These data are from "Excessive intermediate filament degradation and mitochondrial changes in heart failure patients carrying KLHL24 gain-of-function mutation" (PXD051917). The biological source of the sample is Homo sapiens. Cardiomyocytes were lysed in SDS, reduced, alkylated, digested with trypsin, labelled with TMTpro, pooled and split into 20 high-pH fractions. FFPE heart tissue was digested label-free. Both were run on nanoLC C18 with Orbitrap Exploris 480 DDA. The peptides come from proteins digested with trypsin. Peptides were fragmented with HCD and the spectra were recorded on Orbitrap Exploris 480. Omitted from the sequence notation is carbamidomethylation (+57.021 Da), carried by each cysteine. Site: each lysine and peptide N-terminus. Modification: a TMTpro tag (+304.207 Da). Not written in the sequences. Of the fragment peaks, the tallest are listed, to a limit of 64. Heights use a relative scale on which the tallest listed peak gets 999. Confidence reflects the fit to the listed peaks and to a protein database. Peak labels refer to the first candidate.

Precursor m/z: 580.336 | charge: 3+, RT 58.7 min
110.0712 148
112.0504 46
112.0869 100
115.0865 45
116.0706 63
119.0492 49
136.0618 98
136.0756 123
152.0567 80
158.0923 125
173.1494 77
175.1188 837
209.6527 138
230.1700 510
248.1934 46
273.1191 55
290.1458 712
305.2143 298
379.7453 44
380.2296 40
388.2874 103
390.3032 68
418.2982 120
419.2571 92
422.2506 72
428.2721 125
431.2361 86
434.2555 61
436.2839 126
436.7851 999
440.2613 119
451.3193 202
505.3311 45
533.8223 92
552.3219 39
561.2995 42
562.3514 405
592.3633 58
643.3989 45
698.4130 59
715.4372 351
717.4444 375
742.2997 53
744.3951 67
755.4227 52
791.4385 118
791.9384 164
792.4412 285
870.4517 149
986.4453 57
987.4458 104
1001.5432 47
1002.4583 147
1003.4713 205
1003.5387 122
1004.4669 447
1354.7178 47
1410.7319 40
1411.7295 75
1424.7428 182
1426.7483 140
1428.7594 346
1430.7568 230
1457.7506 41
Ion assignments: 175.1188 -> y1, 305.2143 -> cleaved tag, 158.0923 -> y1-NH3, 112.0869 -> imm. R-NH3, 533.8223 -> b4²⁺, 431.2361 -> y3, 744.3951 -> y6, 434.2555 -> b1
Candidates, best first:
1. EKEALEQQR 90%
Modifications: only the fixed ones; Formula: C62[13C]14H129N17[15N]4O24; Calculated monoisotopic mass: 1737.9870 Da; Share of listed intensity explained: 16%; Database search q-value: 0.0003; Observed mass: 1737.986 Da
Likely also present: ISSYDDR [z=2] - 290.1458 -> y2, 505.3311 -> b2, 592.3633 -> b3, 742.2997 -> y6, 755.4227 -> b4, 870.4517 -> b5